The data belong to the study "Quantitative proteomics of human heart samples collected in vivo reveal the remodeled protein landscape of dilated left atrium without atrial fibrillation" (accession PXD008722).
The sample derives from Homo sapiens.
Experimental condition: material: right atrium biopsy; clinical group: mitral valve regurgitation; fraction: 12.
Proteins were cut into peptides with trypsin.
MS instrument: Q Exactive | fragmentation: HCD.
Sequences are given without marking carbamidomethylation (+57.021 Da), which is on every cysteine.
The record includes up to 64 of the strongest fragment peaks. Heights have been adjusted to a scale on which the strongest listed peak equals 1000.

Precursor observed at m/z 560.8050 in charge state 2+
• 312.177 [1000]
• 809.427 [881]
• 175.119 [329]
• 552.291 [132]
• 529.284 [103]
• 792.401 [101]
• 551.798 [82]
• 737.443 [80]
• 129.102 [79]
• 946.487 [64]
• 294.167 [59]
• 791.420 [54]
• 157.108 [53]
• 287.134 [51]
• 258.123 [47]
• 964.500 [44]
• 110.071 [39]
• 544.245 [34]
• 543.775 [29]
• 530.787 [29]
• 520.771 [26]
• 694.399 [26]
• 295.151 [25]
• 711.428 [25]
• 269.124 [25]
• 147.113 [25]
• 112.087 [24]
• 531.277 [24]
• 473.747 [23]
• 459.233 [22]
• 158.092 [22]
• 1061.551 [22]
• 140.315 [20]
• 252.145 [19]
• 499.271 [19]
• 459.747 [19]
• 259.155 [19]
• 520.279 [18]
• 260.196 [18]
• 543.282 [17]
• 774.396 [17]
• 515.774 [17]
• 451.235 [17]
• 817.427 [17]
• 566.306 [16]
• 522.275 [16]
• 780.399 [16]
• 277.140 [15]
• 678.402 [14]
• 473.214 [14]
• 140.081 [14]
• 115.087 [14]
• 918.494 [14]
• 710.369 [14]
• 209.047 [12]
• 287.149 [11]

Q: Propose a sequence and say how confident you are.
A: RFYVKDHR
Match confidence: 99%

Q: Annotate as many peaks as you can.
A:
imm(H)	110.071
imm(R-NH3)	112.087
y1-H2O+	157.108
y1-NH3+	158.092
y1+	175.119
b2-NH3+	287.149
y2-H2O+	294.167
y2-NH3+	295.151
y2+	312.177
b7++	473.747
parent-H2O++	551.798
parent-NH3++	552.291
b4+	566.306
b5+	694.399
b6-H2O+	791.420
b6-NH3+	792.401
b6+	809.427
y6+	817.427
a7+	918.494
b7+	946.487
y7+	964.500

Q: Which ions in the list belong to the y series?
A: y1, y2, y6 and y7.

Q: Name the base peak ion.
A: Peak at m/z 312.177, assigned y2+: the last 2 residues (HR), charge 1+.